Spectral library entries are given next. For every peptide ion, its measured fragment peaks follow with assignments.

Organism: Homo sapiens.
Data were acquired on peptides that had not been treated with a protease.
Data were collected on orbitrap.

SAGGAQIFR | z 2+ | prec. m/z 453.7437
70.07 295
72.08 56
74.06 20
84.05 23 Q-NH3 immonium
86.10 92 L/I immonium
101.07 29 Q immonium
110.07 24
112.09 20 R-NH3 immonium
113.07 17
116.07 22
120.08 72 F immonium
122.08 23
129.07 37 internal AG
129.10 38
131.08 770 a2
136.08 16
143.08 16
155.08 16
158.09 16 y1-NH3
159.08 380 b2
171.08 29
173.10 78
175.12 123 y1
185.09 44
189.09 16
198.09 16 b3-H2O
200.10 34 internal AQ
203.11 18
213.09 47
216.10 37 b3
216.73 35
229.13 17
255.11 21 b4-H2O
257.12 19 internal GAQ
270.11 44
273.12 25 b4
273.16 21
281.13 35
282.17 16 y4++
305.16 16 y2-NH3
309.18 18 y5-NH3++
313.19 19 internal AQI
314.15 39 internal GGAQ
317.69 19 y5++
322.19 108 y2
371.17 62
427.23 19
435.27 165 y3
436.22 27
444.74 25 parent-H2O++
523.26 89
546.31 46 y4-NH3
563.33 189 y4
634.37 100 y5
662.33 48
691.39 188 y6
693.37 63
731.38 29 y7-NH3
748.41 999 y7
759.40 94
808.40 60
819.44 14 y8
829.43 21
905.47 202
Assignment confidence: secure

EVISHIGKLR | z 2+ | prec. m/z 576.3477
84.04 45 E-H2O immonium
84.08 55 K-NH3 immonium
86.10 410 L/I immonium
101.07 17
102.06 40 a1
110.07 117 H immonium
112.09 53 R-NH3 immonium
115.09 18
120.08 53
129.10 114
136.08 395
157.10 39
159.08 40
173.13 31
175.09 53
175.12 299 y1
183.11 83
185.09 36
187.11 34
189.09 29
201.12 397 a2
211.11 70 b2-H2O
213.09 58
217.51 34
225.10 56 internal SH
229.12 323 b2
237.12 31
286.10 18
288.20 29 y2
326.17 42
338.18 54 internal ISH
342.20 23 b3
388.23 30
453.29 35 y8-H2O++
473.32 348 y4
475.22 18
520.29 31
525.80 20
536.25 22
538.30 21 a5
548.29 91 b5-H2O
558.22 96
566.29 46 b5
567.85 44
586.41 343 y5
600.35 198
622.27 38
661.36 48 b6-H2O
679.37 33 b6
693.31 103
723.46 560 y6
734.33 129
792.48 30 y7-H2O
806.40 40
807.41 70
810.49 999 y7
831.38 588
923.58 695 y8
948.42 72
1022.64 85 y9
1035.57 185
1115.67 42
1133.69 683
1245.56 77
Assignment confidence: secure